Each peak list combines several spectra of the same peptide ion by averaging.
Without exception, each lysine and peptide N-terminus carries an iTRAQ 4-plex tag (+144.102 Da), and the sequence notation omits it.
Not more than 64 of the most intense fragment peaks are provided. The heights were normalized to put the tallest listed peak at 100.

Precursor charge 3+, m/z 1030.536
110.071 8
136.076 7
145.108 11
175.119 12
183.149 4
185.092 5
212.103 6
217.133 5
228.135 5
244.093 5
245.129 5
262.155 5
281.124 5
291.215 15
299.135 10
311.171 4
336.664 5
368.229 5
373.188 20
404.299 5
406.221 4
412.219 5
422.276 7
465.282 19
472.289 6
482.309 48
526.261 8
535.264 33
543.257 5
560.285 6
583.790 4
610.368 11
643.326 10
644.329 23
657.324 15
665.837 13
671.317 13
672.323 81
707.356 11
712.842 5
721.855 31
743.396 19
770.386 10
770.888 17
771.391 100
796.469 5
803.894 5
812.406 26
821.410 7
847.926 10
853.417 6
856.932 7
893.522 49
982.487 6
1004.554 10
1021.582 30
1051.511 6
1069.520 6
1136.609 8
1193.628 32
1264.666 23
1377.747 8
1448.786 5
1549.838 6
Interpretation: FGGEHVPNSPFQVTALAGDQPSVQPPLR (confident, 99%)
Share of listed intensity explained: 84%
Residues whose order the peaks leave open: F1-G3, P7-N8, Q12-V13, S22-V23, P25-L27
Peak identities: {"110.071": "imm(H)", "145.108": "cleaved tag", "175.119": "y1", "185.092": "int SP", "212.103": "int PN", "217.133": "int PF-CO", "228.135": "int QV", "244.093": "int DQ", "245.129": "int PF", "281.124": "int PNS-H2O", "299.135": "int PNS", "311.171": "int VPN", "336.664": "b5^2", "368.229": "y3-NH3", "373.188": "int PFQ", "406.221": "b3", "412.219": "int QPSV", "465.282": "y4-NH3", "482.309": "y4", "526.261": "b9-H2O^2", "535.264": "b4", "543.257": "int PNSPF", "583.790": "b10^2", "610.368": "y5", "644.329": "a5", "657.324": "b11^2", "671.317": "int PNSPFQ", "672.323": "b5", "712.842": "b12-NH3^2", "743.396": "a6", "770.888": "b13^2", "771.391": "b6", "796.469": "y7", "812.406": "b14-H2O^2", "821.410": "b14^2", "847.926": "b15-H2O^2", "856.932": "b15^2", "893.522": "y8", "982.487": "b8", "1004.554": "y9-NH3", "1021.582": "y9", "1051.511": "b9-H2O", "1069.520": "b9", "1136.609": "y10", "1193.628": "y11", "1264.666": "y12", "1377.747": "y13", "1448.786": "y14", "1549.838": "y15"}

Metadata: Species: Plasmodium falciparum. The method of fragmentation was HCD.